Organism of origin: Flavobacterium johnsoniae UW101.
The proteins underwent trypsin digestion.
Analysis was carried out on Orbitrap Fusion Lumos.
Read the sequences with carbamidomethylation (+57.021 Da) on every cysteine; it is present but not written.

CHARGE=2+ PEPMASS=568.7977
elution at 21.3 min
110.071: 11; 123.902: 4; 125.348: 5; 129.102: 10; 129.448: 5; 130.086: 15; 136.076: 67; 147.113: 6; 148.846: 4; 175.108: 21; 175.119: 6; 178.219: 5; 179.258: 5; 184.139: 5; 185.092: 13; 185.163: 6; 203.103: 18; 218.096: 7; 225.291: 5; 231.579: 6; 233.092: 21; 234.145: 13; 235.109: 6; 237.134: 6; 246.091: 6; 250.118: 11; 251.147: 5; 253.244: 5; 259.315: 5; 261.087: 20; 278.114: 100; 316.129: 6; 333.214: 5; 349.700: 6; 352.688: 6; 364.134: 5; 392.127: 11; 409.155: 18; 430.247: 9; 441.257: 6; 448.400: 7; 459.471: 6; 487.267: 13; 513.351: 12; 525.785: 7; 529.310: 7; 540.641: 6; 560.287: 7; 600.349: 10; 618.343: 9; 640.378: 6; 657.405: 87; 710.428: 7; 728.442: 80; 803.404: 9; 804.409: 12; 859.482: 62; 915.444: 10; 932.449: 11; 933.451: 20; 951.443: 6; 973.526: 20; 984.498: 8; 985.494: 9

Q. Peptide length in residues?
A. Its length is 10 residues.

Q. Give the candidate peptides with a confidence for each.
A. YNMASGPIRK (confident)

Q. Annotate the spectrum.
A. y1-H2O at 129.102 | y1-NH3 at 130.086 | immonium Y at 136.076 | y1 at 147.113 | NM-CO internal at 218.096 | NM internal at 246.091 | a2 at 250.118 | b2-NH3 at 261.087 | b2 at 278.114 | b3-NH3 at 392.127 | b3 at 409.155 | y8++ at 430.247 | y9++ at 487.267 | y4 at 513.351 | precursor-NH3++ at 560.287 | y6-NH3 at 640.378 | y6 at 657.405 | y7-H2O at 710.428 | y7 at 728.442 | y8 at 859.482 | y9 at 973.526

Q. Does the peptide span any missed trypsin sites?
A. Missed cleavage count: 1; located after R9.

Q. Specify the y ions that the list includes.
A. y1, y4, y6, y7, y8 and y9.

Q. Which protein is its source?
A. DUF1573 domain-containing protein (Fjoh_2277, A5FHL9), residues 104 to 113.